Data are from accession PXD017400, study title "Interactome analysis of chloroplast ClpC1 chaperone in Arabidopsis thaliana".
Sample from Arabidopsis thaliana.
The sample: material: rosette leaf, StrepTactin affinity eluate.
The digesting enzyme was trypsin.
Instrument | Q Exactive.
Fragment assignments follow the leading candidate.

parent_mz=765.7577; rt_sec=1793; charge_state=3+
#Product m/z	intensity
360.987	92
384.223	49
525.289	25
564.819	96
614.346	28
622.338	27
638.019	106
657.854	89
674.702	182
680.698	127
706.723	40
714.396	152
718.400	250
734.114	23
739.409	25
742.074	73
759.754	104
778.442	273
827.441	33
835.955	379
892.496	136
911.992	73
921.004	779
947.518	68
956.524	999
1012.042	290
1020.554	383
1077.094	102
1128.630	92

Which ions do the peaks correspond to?
mz,ion
1128.630,y11
564.819,y11 2+
622.338,y12 2+
657.854,y13 2+
714.396,y14 2+
778.442,y15 2+
835.955,y16 2+
892.496,y17 2+
921.004,y18 2+
956.524,y19 2+
1020.554,y20 2+
1077.094,y21 2+
718.400,y21 3+
742.074,y22 3+
384.223,b4
525.289,y5-NH3
827.441,y16-NH3 2+
911.992,y18-H2O 2+
947.518,y19-H2O 2+
1012.042,y20-NH3 2+
759.754,precursor-H2O 3+

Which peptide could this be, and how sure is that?
AALQAGIDKLADCVGLTLGPRGR, probability 0.99